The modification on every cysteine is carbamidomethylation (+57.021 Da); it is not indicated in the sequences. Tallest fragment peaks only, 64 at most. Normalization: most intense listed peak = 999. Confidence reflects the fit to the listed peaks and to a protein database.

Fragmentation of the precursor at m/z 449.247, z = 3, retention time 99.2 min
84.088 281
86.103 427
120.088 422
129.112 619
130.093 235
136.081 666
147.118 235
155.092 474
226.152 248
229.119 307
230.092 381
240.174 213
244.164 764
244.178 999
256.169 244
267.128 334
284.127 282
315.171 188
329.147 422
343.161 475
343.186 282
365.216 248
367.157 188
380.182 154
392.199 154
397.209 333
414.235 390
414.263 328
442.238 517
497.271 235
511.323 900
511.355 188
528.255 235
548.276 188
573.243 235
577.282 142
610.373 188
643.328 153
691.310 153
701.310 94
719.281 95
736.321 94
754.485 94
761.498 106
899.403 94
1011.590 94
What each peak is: 511.323 -> y5, 244.164 -> y2, 442.238 -> b4, 343.161 -> b3, 329.147 -> int. DNV, 414.235 -> a4, 414.263 -> y4, 229.119 -> b2, 226.152 -> y2-H2O, 365.216 -> int. PGLP, 256.169 -> y5++, 147.118 -> y1, 315.171 -> a3, 610.373 -> y6, 719.281 -> b6-NH3, 736.321 -> b6
Matches:
1. LDNVMYVPGLPK - very high, 99%
Modifications: none
Theoretical neutral mass: 1344.7112 Da
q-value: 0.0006
Residues whose order the peaks leave open: L1-D2, M5-Y6, G9-L10

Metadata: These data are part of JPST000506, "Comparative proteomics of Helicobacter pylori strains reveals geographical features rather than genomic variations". Recorded for this sample: organism: Helicobacter pylori. Cleavage enzyme: trypsin.